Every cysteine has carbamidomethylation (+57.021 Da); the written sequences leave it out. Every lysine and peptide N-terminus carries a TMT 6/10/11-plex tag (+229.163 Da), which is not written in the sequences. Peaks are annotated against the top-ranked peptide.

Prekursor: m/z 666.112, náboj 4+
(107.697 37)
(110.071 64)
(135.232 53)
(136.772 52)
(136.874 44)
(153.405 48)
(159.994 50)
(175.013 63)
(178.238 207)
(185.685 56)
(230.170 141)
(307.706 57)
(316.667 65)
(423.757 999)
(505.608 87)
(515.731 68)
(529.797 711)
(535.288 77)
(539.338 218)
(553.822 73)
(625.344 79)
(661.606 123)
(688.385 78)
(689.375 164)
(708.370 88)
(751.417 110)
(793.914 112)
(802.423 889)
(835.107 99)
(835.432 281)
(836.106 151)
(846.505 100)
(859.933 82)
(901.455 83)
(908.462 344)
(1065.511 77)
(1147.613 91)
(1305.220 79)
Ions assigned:
  539.338 y2
  751.417 y4
  1147.613 y8
  802.423 y11(2+)
  535.288 y11(3+)
  859.933 y12(2+)
  908.462 y13(2+)
  846.505 b4
  423.757 b4(2+)
  529.797 b6(2+)
  505.608 b9(3+)
  708.370 b15(3+)
  793.914 y11-NH3(2+)
  661.606 prec-H2O(4+)
  110.071 immonium H
  230.170 intact tag
Candidates, best first:
1) SGKDPN(deam)HYRPEGLPDKY - 90%
PTMs: deamidation on N6; Calculated mass: 2660.4167 Da; Explained intensity: 68%; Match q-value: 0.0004; Organism: Felis catus; Order taken from the database: S1-D4, H7-R9, P10-L13, P14-D15, K16-Y17

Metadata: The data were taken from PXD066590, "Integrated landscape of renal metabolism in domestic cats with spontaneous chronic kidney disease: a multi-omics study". Taxonomy: Felis catus. Recorded for this sample: material: kidney medulla. Enzyme: trypsin. Run on Orbitrap Fusion Lumos.